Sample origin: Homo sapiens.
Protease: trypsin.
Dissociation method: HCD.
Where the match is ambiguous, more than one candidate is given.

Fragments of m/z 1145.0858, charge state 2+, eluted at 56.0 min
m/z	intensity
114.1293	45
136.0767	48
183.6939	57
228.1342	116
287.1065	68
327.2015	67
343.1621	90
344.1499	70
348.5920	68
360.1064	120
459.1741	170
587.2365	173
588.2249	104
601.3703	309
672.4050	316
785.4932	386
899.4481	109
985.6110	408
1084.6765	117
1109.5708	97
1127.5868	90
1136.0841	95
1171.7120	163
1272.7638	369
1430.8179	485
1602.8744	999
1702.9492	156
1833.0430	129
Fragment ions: 601.3703 y5; 672.4050 y6 +A; 785.4932 y7 +L; 985.6110 y9 +TV; 1084.6765 y10 +V; 1171.7120 y11 +S; 1272.7638 y12 +T; 1430.8179 y14 +GT; 1602.8744 y16 +GD; 228.1342 b2 +VQ; 343.1621 b3 +D; 587.2365 b5 +DE; 1136.0841 precursor-NH3^2; 344.1499 DEV internal; 360.1064 DDE internal; 459.1741 DDEV internal
Proposed sequence: VQDDEVGDGTTSVTVLAAELLR as its M+1 isotope
How sure: highly likely, 85%
PTMs: none; Molecular formula: C96H162N26O38; Explained intensity: 81%; Source protein: T-complex protein 1 subunit beta (CCT2, P78371); Residues: 90-111; Order not fixed by the main ion series: V1-Q2, D4-E5, G7-D8, G9-T10, T14-V15, A18-R22